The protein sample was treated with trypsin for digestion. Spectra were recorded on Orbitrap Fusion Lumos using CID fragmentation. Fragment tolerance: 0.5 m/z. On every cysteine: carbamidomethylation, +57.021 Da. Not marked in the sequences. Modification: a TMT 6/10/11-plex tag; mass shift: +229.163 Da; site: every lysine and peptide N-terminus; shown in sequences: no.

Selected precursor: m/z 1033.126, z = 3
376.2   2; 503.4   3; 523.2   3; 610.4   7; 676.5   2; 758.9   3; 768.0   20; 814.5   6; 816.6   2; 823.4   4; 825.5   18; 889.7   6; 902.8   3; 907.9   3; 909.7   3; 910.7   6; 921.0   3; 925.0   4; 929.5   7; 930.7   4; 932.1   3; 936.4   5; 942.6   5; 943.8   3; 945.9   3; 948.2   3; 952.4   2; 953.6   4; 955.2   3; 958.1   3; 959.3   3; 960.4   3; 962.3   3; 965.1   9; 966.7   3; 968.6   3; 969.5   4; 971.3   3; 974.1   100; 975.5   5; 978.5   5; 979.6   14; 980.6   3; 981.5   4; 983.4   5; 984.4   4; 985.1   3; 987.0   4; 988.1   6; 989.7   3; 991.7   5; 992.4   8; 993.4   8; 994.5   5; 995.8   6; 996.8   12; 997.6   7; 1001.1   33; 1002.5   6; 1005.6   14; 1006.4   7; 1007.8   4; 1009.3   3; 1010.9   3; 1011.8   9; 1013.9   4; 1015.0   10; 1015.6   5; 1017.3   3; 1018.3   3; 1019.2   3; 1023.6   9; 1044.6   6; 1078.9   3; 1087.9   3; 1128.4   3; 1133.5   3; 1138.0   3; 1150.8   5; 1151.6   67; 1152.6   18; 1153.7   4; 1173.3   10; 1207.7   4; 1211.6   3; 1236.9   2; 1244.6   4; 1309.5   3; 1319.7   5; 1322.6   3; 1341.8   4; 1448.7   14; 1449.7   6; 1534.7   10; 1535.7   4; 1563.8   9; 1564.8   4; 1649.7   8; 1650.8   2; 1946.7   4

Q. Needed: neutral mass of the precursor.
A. The m/z less the proton mass (1.00728), all multiplied by 3, is 3096.356 Da.

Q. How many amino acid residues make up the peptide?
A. Length: 23 residues.

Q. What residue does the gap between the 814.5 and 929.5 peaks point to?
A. A residue mass of 115.0, that of aspartate (D), matches the observed gap of 115.0.

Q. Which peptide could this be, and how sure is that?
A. GEPYM(ox)SIQPAEDPDDYDDGFSM(ox)K - high

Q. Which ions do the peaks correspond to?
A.
- y15++, 974.1
- b8, 1151.6
- y11++, 768.0
- b8 M+1, 1152.6
- y12++, 825.5
- b11, 1448.7
- b7-H2O, 1005.6
- y11, 1534.7
- b12, 1563.8
- y15-H2O++, 965.1
- b7, 1023.6
- y12, 1649.7
- y3, 610.4
- b7-H2O M+1, 1006.4
- y6, 929.5
- y7, 1044.6
- y5, 814.5
- b11 M+1, 1449.7
- b10, 1319.7
- y11 M+1, 1535.7
- b20++, 1244.6
- b5, 823.4
- y21++, 1341.8
- y8, 1207.7
- b12 M+1, 1564.8
- b15++, 945.9
- y19++, 1211.6
- y9, 1322.6
- b4, 676.5
- y12 M+1, 1650.8

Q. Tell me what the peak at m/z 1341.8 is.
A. m/z 1341.8 = y21++; the last 21 residues (PYMSIQPAEDPDDYDDGFSMK), charge 2+.

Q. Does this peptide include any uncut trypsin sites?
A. No site was missed.

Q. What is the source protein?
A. SWI/SNF-related matrix-associated actin-dependent regulator of chromatin subfamily E member 1 (Smarce1, O54941), residues 167 to 189.